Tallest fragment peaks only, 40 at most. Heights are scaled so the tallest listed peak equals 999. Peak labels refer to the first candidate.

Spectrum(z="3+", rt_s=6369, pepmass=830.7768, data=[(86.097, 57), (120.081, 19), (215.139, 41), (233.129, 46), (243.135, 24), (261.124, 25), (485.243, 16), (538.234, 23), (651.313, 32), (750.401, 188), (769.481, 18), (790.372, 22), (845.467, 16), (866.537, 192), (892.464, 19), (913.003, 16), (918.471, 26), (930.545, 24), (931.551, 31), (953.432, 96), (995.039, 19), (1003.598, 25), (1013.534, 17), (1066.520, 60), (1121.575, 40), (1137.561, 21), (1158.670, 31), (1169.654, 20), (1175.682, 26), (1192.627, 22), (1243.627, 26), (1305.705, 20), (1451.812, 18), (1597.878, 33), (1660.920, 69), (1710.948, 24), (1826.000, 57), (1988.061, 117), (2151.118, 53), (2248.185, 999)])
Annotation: 86.10 = imm(L/I), 120.08 = imm(F), 215.14 = a2+, 233.13 = int PY-CO, 243.14 = b2+, 261.12 = int PY, 485.24 = b4-H2O+, 538.23 = int PYYN, 651.31 = int PYYNL, 769.48 = y7+, 866.54 = y8+, 913.00 = y16++, 1003.60 = y9+, 1158.67 = y11-NH3+, 1175.68 = y11+, 1597.88 = y14+, 1710.95 = y15+, 1988.06 = y17+, 2151.12 = y18+, 2248.19 = y19+
Call: ELPYYNLFFQTAHPPVLELAK (98%)
Calculated mass: 2489.2995 Da
Precursor error: +3.6 ppm
Matched intensity: 69%
Bond coverage: 10 of 20
Precursor neutral mass: 2489.309 Da

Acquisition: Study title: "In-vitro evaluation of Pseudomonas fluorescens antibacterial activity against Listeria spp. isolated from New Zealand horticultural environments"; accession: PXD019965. Taxon: Pseudomonas fluorescens. Pseudomonas fluorescens isolates from an apple packhouse that inhibit Listeria on solid media were profiled by whole-cell lysate proteomics to compare secretion system proteins, especially the type VI secretion system, among strains. Four strains were analysed. Conditions of this sample: material: cells; medium: BHI broth; time: 24 h growth; extract: whole-cell lysate, tryptic digest. The digesting enzyme was trypsin. Note that the instrument was TripleTOF 6600.